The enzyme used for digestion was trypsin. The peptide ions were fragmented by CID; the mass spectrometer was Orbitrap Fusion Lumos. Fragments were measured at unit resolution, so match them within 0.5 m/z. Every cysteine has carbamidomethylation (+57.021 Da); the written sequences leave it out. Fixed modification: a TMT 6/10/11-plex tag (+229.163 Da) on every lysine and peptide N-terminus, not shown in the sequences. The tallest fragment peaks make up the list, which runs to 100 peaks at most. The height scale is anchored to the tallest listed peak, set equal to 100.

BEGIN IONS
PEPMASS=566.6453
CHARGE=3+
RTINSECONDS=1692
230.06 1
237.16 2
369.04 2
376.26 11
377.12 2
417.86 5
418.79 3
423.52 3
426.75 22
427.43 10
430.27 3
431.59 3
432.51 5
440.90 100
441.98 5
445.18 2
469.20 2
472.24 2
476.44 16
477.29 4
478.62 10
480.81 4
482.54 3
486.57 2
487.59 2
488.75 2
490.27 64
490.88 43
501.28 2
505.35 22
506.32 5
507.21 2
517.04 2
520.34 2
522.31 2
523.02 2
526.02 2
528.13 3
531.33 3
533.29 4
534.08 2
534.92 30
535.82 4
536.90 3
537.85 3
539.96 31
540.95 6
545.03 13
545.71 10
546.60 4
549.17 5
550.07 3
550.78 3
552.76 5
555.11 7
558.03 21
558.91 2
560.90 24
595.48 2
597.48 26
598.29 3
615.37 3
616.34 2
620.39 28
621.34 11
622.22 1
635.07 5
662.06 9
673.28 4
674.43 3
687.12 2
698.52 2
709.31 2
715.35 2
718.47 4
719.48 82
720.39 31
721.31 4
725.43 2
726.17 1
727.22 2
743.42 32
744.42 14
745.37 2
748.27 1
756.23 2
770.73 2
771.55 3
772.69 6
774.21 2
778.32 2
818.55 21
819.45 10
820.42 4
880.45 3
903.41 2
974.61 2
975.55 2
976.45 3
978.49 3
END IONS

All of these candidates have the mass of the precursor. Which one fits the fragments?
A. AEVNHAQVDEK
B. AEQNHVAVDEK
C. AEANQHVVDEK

C, i.e. AEANQHVVDEK. Matched b and y ions: 11 for A, 12 for B and 17 for C.

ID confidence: firm
Annotated peaks: y1 (376.26) | y1+i (377.12) | b2 (430.27) | b6²⁺ (440.90) | y6²⁺ (478.62) | b7²⁺ (490.27) | y2 (505.35) | y2+i (506.32) | b8²⁺ (539.96) | precursor-H2O³⁺ (560.90) | b9²⁺ (597.48) | b4 (615.37) | y3 (620.39) | y3+i (621.34) | y9²⁺ (635.07) | b10²⁺ (662.06) | y4 (719.48) | y4+i (720.39) | b5 (743.42) | b5+i (744.42) | y5 (818.55) | y5+i (819.45) | b6 (880.45)